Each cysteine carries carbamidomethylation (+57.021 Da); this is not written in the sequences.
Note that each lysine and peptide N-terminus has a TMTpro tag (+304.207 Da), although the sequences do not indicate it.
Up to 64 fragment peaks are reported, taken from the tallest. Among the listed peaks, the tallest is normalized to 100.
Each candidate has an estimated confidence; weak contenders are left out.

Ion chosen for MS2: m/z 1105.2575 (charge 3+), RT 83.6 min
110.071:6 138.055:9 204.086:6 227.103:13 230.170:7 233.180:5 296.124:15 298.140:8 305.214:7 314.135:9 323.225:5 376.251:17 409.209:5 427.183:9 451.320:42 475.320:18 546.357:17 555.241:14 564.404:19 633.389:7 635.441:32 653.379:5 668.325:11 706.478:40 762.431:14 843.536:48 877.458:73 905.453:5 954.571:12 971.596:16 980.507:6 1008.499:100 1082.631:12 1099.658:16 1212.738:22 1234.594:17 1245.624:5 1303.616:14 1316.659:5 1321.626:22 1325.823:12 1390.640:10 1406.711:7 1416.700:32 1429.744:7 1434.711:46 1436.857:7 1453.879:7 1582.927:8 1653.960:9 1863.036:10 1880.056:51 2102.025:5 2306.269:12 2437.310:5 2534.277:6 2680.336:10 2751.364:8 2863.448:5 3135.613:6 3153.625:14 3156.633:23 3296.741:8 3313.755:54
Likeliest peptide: AVASEDMPESLPEAEQLLQQHAAIK
Match probability: 0.99
Elemental formula: C132[13C]14H239N33[15N]4O47S
Theoretical neutral mass: 3312.7521 Da
Mass error: -0.4 ppm
Bonds covered: 22 of 24
Stretches of unproven order: P8-E9, P12-E13
What each peak is: 451.320 y1, 564.404 y2, 635.441 y3, 706.478 y4, 843.536 y5, 971.596 y6, 1099.658 y7, 1212.738 y8, 1325.823 y9, 1453.879 y10, 1582.927 y11, 1653.960 y12, 1880.056 y14, 2306.269 y18, 2437.310 y19, 376.251 b1, 475.320 b2, 546.357 b3, 633.389 b4, 762.431 b5, 877.458 b6, 1008.499 b7, 1234.594 b9, 1321.626 b10, 1434.711 b11, 2102.025 b17, 2863.448 b24, 954.571 y6-NH3, 1082.631 y7-NH3, 1436.857 y10-NH3, 1863.036 y14-NH3, 2751.364 y22-NH3, 1303.616 b10-H2O, 1416.700 b11-H2O, 980.507 a7, 1406.711 a11, 3313.755 precursor, 227.103 int PE, 296.124 int PES-H2O, 298.140 int PEA, 314.135 int PES, 427.183 int PEAE, 555.241 int PEAEQ, 668.325 int PEAEQL, 110.071 imm(H), 305.214 tag ion

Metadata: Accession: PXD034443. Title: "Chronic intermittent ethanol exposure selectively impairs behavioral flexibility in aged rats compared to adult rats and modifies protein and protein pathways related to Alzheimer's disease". Sample source (organism): Rattus norvegicus. Conditions of this sample: material: hippocampus; time: aged (70 weeks old at start); tmt mix: ethanol gavage and water gavage rats; fraction: 19. Digestion protease: trypsin. The measurements were made on Q Exactive HF.